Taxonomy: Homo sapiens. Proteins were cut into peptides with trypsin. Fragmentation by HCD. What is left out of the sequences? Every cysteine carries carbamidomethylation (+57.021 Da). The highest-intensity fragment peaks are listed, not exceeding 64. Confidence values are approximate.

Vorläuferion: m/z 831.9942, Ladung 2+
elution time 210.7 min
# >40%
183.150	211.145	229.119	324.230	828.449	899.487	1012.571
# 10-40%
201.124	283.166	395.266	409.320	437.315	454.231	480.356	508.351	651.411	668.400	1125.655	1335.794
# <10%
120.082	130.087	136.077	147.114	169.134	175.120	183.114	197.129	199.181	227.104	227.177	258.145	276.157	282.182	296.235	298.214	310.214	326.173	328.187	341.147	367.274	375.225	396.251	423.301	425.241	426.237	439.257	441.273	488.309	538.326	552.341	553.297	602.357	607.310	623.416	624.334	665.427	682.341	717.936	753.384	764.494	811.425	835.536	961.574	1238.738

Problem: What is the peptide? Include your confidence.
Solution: N[+0.9840]LVPLLLAPENLVEK (confidence 0.99)

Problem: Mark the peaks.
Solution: y1 (147.114), y2 (276.157), y3 (375.225), y4 (488.309), y5 (602.357), y7 (828.449), y8 (899.487), y9 (1012.571), y10 (1125.655), y11 (1238.738), y12 (1335.794), y12 2+ (668.400), y13 2+ (717.936), b2 (229.119), b3 (328.187), b4 (425.241), b5 (538.326), b6 (651.411), b7 (764.494), b8 (835.536), y1-NH3 (130.087), y2-H2O (258.145), y7-NH3 (811.425), a2 (201.124), a6 (623.416), int(VP-CO) (169.134), int(PL-CO) (183.150), int(VP) (197.129), int(LL-CO) (199.181), int(PL) (211.145), int(PE) (227.104), int(LL) (227.177), int(LAP) (282.182), int(LLA) (298.214), int(LVP) (310.214), int(PLL) (324.230), int(PEN) (341.147), int(LLAP) (395.266), int(LVPL) (423.301), int(PLLL) (437.315), int(PENL) (454.231), int(PLLLA) (508.351), int(PENLV) (553.297), int(PENLVE) (682.341)

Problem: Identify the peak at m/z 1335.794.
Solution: You are looking at y12 at m/z 1335.794, which corresponds to the last 12 residues (PLLLAPENLVEK), charge 1+.